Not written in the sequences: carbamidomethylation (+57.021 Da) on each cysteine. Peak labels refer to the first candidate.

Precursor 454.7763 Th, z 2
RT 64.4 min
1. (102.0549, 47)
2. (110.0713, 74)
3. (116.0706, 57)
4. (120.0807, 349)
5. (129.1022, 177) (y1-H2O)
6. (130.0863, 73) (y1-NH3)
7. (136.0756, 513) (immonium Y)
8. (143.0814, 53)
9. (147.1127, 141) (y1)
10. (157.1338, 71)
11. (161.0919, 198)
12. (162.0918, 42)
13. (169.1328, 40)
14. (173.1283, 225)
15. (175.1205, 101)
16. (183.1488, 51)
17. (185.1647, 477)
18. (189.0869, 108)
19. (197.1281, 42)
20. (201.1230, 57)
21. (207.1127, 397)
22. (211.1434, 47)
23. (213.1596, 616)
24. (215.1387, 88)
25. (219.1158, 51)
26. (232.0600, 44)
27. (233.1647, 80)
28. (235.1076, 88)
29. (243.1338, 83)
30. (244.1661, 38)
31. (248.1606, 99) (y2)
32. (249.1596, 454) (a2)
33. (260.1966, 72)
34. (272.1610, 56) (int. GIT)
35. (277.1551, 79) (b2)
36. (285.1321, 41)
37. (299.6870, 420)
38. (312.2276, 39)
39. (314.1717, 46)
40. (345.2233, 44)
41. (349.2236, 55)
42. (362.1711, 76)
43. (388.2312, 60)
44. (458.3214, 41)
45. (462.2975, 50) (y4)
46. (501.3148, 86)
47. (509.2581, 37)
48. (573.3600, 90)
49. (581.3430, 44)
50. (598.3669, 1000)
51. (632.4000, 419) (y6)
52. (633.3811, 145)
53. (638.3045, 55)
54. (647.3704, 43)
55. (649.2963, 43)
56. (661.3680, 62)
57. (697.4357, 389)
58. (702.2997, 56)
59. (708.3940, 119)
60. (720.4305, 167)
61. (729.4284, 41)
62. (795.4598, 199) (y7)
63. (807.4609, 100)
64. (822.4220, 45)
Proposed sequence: LYGITLTK
Confidence: 99%
Other candidates: none
Mods: none
Molecular formula: C43H73N9O12
Precursor error: +0.2 ppm
Neutral mass: 907.538 Da
Order taken from the database: G3-I4, T5-L6
Likely interfering peptide: VIVPLVNR (2+, m/z 455.30): 175.12 [y1], 213.16 [b2], 312.23 [b3], 388.23 [y3], 501.31 [y4], 598.37 [y5], 697.44 [y6]

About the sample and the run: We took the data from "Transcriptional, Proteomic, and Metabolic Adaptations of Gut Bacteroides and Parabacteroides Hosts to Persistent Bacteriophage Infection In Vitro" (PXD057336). Enzyme: trypsin. Spectra were recorded on Orbitrap Exploris 480 using HCD fragmentation.